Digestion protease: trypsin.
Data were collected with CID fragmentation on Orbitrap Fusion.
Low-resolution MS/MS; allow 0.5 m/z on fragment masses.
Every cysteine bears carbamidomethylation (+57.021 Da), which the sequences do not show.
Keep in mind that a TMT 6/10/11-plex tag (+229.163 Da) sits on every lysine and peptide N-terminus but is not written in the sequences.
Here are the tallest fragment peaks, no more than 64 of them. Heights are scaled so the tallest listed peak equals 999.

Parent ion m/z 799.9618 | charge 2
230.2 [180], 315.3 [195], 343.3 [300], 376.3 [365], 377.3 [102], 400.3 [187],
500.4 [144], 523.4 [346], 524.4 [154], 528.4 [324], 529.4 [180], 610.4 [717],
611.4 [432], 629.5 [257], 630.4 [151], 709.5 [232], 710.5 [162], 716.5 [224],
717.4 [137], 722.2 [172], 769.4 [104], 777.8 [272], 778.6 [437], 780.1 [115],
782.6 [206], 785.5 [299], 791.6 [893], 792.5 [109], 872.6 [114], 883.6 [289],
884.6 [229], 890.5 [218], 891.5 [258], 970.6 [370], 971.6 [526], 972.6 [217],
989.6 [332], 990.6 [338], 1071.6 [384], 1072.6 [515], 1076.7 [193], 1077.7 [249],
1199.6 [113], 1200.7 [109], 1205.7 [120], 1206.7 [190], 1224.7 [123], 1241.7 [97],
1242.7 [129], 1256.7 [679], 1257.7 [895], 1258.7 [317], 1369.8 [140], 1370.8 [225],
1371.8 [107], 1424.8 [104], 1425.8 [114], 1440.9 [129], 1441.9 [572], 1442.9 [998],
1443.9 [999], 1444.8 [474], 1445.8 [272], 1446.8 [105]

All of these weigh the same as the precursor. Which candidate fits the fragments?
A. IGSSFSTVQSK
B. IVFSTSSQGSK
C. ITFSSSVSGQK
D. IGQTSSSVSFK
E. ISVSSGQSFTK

D (IGQTSSSVSFK).

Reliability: almost certain, 99%
Labelled peaks: {"a1": 315.3, "b1": 343.3, "y1": 376.3, "y1 isotope": 377.3, "b2": 400.3, "a3": 500.4, "y2": 523.4, "y2 isotope": 524.4, "b3": 528.4, "y3": 610.4, "b4": 629.5, "y4": 709.5, "b5": 716.5, "b5 isotope": 717.4, "b6-H2O": 785.5, "b7-H2O": 872.6, "y6": 883.6, "b7": 890.5, "y7": 970.6, "b8": 989.6, "y8": 1071.6, "b9": 1076.7, "y9": 1199.6, "b10-H2O": 1205.7, "b10-NH3": 1206.7, "y10": 1256.7}